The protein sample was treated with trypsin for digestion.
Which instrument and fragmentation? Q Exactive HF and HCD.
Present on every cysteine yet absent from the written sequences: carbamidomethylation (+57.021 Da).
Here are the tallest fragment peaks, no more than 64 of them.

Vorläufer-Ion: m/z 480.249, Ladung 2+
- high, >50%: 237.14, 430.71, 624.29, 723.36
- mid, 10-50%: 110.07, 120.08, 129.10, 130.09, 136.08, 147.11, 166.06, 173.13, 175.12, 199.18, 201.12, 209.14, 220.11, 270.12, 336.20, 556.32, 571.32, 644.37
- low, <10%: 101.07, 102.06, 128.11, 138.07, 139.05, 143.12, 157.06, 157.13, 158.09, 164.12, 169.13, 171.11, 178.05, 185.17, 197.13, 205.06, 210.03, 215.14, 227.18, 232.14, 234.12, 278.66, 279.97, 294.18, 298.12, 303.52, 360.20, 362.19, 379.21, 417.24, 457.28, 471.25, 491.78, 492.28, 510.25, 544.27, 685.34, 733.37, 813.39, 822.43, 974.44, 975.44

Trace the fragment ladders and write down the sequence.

The neutral mass of the precursor (m/z 480.249, 2+) is 958.483 Da.

y-ion ladder, read starting at the C-terminus, from H2O plus a proton (19.018):
y1 175.12: +156.10 = R
y2 232.14: +57.02 = G
y3 379.21: +147.07 = F
y4 510.25: +131.04 = M
y5 624.29: +114.04 = N
y6 723.36: +99.07 = V
From the last y ion to the whole peptide (MH+): 236.13 = a mass that would fit H + V

The b ions, taken from the N-terminus, build up from a proton (1.007):
b2 237.14: +236.13 = a mass that would fit H + V
b3 336.20: +99.06 = V

Combined: {236.13}VNMFGR. These steps give only the mass of each gap.

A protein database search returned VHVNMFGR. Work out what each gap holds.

236.13: VH, 236.127 by calculation
Peptide mass: 958.481 Da (calculated).

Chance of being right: 0.99
Fragment annotation: 110.07 [Imm-H] | 120.08 [Imm-F] | 158.09 [y(1)-NH3] | 175.12 [y(1)] | 209.14 [a(2)] | 232.14 [y(2)] | 237.14 [b(2)] | 336.20 [b(3)] | 362.19 [y(6)(2+)] | 379.21 [y(3)] | 430.71 [y(7)(2+)] | 471.25 [parent-H2O(2+)] | 510.25 [y(4)] | 624.29 [y(5)] | 723.36 [y(6)]